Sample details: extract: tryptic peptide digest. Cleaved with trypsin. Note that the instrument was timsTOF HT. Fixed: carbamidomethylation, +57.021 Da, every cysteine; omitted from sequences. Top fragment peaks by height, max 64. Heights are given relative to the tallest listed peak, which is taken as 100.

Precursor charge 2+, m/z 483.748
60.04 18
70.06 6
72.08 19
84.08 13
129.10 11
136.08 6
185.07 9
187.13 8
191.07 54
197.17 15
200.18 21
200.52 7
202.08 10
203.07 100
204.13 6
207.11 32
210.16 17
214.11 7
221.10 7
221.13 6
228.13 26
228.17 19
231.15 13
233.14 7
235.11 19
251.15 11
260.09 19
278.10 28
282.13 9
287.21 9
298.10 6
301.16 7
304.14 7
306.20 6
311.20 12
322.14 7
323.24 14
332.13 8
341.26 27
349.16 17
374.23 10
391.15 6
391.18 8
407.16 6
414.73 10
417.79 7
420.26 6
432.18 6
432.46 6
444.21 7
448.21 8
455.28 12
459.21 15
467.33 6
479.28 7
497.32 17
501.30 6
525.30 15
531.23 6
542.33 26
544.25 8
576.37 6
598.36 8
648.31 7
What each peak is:
y2 +DG 191.07
y3 +S 278.10
b2 +KV 228.17
b3 +L 341.26
b5 +NS 542.33
y3-H2O 260.09
y4-H2O 407.16
b2-H2O 210.16
b3-H2O 323.24
b5-NH3 525.30
a2 200.18
Imm-V 72.08
Imm-K-NH3 84.08
Peptide call: KVLNSFSDG
ID confidence: 98%
Next best: none
Share of listed intensity explained: 32%
Cleavages seen: 5 of 8
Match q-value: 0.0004
Specificity: one end was not made by the enzyme
Residues the ladder does not order: K1-V2, N4-S5, D8-G9